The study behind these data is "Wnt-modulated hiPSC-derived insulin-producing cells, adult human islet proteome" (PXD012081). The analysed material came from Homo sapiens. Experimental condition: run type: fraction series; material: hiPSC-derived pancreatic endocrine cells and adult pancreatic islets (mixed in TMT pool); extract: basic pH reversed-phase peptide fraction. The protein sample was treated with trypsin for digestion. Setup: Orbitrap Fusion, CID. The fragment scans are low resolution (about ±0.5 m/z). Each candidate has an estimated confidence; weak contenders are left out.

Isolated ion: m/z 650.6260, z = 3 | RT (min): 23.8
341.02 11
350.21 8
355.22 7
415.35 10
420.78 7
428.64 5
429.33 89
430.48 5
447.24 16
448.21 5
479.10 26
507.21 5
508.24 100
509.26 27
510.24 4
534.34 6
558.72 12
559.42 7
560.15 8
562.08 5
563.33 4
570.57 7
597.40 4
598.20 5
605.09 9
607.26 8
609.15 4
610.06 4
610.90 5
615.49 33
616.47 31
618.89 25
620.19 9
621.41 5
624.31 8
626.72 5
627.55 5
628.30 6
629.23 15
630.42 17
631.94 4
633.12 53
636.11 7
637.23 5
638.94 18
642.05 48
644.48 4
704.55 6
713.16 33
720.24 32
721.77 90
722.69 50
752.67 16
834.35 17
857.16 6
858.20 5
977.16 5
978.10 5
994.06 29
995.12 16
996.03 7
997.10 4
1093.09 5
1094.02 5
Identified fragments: b5++ at 429.33, y4+ at 447.24, y4+ isotope at 448.21, b6++ at 479.10, b2+ at 508.24, b2+ isotope at 509.26, b7++ at 558.72, y5+ at 562.08, b3+ at 605.09, y11++ or b8++ at 615.49, y7+ or b4+ at 720.24, y13++ at 721.77, b11++ at 752.67, y8+ at 834.35
Potential peptides:
1) [TMT6plex]-YDPDHVC[Carbamidomethyl]NASDNTGR [99%]
Bond coverage: 7 of 14
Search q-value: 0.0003
Protein: Protein adenylyltransferase SelO, mitochondrial (SELENOO, Q9BVL4)
Species: Homo sapiens